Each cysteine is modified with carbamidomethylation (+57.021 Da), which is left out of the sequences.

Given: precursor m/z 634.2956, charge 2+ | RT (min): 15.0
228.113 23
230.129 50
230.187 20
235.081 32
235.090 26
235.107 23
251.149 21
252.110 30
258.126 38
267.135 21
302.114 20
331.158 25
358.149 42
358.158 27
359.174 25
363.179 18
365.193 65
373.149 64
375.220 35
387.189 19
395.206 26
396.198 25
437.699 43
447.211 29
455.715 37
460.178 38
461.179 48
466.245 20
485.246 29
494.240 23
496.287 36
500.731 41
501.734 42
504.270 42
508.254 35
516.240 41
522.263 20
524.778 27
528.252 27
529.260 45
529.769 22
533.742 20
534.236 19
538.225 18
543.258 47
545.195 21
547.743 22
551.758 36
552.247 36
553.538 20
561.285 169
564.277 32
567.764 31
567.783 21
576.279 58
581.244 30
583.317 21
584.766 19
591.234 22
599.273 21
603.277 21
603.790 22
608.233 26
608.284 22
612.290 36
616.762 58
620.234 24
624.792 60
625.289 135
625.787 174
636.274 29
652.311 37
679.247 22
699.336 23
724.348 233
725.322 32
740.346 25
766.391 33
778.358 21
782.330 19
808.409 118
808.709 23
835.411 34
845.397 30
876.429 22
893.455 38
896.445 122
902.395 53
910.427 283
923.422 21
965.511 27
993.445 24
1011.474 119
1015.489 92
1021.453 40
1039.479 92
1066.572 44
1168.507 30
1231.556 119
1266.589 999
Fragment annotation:
y3 +DLK 375.220
y4 +E 504.270
y5 +G 561.285
y6 +Y 724.348
y7 +W 910.427
y7^2+ 455.715
y8 +E 1039.479
y9 +E 1168.507
y9^2+ 584.766
b3 +VEE 358.158
y7-NH3^2+ 447.211
y8-H2O 1021.453
precursor-H2O^2+ 625.289
precursor-NH3^2+ 625.787
internal EEWY 608.233
Peptide: VEEWYGEDLK - 99%
Calculated monoisotopic mass: 1266.5768 Da
Mass error: -0.1 ppm
Share of listed intensity explained: 26%
Observed mass: 1266.577 Da

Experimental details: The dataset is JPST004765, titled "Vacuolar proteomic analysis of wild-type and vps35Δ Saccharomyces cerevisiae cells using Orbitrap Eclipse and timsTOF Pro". Organism: Saccharomyces cerevisiae. Recorded for this sample: strain: BY4741; material: isolated vacuoles; genotype: wild type; time: stationary phase. Proteins were digested with trypsin.